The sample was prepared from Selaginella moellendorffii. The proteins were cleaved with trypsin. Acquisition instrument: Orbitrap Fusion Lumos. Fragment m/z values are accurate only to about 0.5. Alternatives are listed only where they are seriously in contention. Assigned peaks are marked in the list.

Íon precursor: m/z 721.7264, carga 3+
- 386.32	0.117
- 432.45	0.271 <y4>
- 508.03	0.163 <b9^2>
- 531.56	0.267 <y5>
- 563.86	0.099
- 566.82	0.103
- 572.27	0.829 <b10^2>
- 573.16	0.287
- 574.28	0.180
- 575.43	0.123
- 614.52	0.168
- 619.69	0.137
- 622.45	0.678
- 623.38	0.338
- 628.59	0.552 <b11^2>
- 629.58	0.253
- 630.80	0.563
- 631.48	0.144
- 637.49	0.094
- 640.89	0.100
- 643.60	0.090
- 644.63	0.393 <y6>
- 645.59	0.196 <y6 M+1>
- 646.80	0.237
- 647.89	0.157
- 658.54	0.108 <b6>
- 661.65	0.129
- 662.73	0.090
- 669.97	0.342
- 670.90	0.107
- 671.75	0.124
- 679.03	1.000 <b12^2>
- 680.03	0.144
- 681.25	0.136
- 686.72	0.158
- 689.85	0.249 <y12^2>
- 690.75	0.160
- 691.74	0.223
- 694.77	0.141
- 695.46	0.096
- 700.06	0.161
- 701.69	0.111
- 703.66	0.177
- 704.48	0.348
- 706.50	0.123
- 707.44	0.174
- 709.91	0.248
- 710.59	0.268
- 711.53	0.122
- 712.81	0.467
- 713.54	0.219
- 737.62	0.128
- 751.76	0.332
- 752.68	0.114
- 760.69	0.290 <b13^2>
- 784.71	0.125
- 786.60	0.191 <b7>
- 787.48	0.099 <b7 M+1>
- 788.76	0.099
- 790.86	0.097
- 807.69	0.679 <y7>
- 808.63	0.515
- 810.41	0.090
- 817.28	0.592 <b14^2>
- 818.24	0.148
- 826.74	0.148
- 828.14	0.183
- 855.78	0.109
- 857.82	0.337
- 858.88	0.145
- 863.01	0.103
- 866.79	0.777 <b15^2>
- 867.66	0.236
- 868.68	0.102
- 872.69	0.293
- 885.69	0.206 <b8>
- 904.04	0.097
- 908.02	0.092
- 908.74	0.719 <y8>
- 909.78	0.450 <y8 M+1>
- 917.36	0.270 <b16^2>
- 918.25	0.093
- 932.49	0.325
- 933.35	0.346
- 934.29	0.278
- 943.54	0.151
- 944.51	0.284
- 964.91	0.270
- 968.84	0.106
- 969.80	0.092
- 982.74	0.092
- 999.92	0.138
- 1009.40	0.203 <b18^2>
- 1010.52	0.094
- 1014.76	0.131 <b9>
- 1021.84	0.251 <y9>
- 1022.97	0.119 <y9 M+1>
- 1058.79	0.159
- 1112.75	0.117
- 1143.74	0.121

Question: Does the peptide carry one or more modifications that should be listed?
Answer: No.

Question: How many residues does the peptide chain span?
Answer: It has 19 residues.

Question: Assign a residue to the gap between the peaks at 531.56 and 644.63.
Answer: The gap equals 113.07 and corresponds to leucine or isoleucine (L/I), which has a residue mass of 113.08.

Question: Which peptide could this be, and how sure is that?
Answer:
- GTDRVEQVEQLTYLVTIAK: 99%